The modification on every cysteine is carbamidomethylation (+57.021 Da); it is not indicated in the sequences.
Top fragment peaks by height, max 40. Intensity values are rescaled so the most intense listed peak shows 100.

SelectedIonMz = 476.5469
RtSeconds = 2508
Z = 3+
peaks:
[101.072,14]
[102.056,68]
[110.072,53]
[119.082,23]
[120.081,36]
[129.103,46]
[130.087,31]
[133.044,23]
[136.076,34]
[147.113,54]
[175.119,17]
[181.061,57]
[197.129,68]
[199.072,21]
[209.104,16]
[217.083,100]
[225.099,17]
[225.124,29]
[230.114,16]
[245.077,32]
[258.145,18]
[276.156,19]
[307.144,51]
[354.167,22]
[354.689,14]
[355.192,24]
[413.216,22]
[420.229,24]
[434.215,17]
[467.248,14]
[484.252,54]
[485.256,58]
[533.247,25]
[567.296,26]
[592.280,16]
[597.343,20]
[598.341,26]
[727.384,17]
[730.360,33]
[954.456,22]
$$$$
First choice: DETQSHYFLCK, 99%
Mods: only the fixed ones; Mass error: +0.1 ppm; Intensity explained: 58%; Bonds covered: 8 of 10; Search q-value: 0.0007; Species: Homo sapiens; Neutral mass: 1426.619 Da; Residues whose order the peaks leave open: D1-E2, T3-Q4
Peak assignments: 217.083 = a2 | 102.056 = Imm-E | 147.113 = y1 | 110.072 = Imm-H | 307.144 = y2 | 129.103 = y1-H2O | 120.081 = Imm-F | 136.076 = Imm-Y | 730.360 = y5 | 245.077 = b2 | 130.087 = y1-NH3 | 567.296 = y4 | 533.247 = y8-NH3^2+ | 420.229 = y3 | 133.044 = Imm-C(cam) | 954.456 = y7 | 434.215 = y6^2+ | 225.099 = internal SH | 230.114 = internal TQ | 592.280 = y9^2+ | 101.072 = Imm-Q

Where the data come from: organism=Homo sapiens. Urea denaturation and sonication, DTT reduction, iodoacetamide alkylation, LysC/trypsin overnight digestion, C18 StageTip cleanup; label-free LC-MS/MS on Orbitrap instruments. Sample details: time: 3 h; method: label-free. The proteins underwent trypsin digestion. MS/MS fragmentation: HCD.